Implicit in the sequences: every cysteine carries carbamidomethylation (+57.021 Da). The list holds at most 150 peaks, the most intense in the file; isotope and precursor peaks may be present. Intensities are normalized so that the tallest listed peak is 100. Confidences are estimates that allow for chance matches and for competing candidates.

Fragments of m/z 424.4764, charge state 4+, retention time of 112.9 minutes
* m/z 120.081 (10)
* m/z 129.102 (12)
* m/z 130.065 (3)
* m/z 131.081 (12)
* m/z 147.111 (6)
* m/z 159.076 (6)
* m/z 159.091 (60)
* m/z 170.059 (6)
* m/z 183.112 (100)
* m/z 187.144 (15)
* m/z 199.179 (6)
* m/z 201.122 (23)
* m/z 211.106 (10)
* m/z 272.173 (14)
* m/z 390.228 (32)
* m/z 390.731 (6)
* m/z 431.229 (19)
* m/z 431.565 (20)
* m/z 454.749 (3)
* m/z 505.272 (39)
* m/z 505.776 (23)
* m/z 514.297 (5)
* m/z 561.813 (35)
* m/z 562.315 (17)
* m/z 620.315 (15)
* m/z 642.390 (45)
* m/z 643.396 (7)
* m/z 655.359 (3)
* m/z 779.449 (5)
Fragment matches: 147.111 y1 +K; 642.390 y5; 779.449 y6 +H; 390.228 y6^2+; 454.749 y7^2+ +E; 505.272 y8^2+ +T; 561.813 y9^2+ +L; 129.102 y1-H2O; 130.065 y2-NH3^2+; 211.106 b2-H2O; 201.122 a2; 131.081 int. GT-CO; 159.076 int. GT; 159.091 Imm-W; 390.731 y6^2+ 13C; 505.776 y8^2+ 13C; 562.315 y9^2+ 13C; 643.396 y5 13C
Putative IDs:
1. EVGTWLTEHPRIEK: highly likely
Modified residues: none; Formula: C76H119N21O23; Precursor error: -1.3 ppm; Explained intensity: 62%; Precursor neutral mass: 1693.876 Da

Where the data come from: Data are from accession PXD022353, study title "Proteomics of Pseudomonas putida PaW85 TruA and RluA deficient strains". Source species: Pseudomonas putida KT2440. The sample: strain: PaW85 (KT2440 isogenic); material: whole cells; genotype: wild type; medium: M9 glucose + casamino acids; time: mid-log phase. Proteolytic enzyme: trypsin. Tandem mass spectra were obtained on LTQ Orbitrap XL.